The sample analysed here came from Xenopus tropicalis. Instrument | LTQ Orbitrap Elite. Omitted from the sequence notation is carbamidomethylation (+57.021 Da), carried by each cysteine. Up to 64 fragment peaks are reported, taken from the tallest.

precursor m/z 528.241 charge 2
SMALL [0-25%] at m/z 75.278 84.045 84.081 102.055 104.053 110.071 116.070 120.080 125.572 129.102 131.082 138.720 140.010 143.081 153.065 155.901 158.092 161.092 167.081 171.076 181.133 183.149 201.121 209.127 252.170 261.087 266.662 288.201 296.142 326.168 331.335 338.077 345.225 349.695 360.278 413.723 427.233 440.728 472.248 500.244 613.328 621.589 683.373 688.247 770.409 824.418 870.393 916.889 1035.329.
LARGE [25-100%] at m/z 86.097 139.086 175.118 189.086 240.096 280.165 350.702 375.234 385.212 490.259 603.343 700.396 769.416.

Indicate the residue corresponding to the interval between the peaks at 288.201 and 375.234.
Subtraction gives 87.033, which matches the residue mass of serine (S) (87.032).

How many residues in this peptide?
It has 9 residues.

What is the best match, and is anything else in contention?
STS[+79.9663]PLDSLR
Reliability: 99%

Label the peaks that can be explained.
175.118 is y1, 288.201 is y2, 375.234 is y3, 490.259 is y4, 603.343 is y5, 700.396 is y6, 350.702 is y6²⁺, 189.086 is b2, 158.092 is y1-NH3, 472.248 is y4-H2O, 683.373 is y6-NH3, 769.416 is y7-H3PO4, 385.212 is y7-H3PO4²⁺, 171.076 is b2-H2O, 161.092 is a2, 201.121 is internal SL, 326.168 is internal PLD, 86.097 is imm L/I, 770.409 is y7-H3PO4 isotope

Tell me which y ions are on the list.
y1, y2, y3, y4, y5 and y6.

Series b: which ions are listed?
b2.

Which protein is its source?
Protein LSM14 homolog A (lsm14a, Q6NVR8), residues 180 to 188.

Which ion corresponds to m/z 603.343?
Ion: y5. m/z: 603.343. Corresponds to the last 5 residues (LDSLR), charge 1+.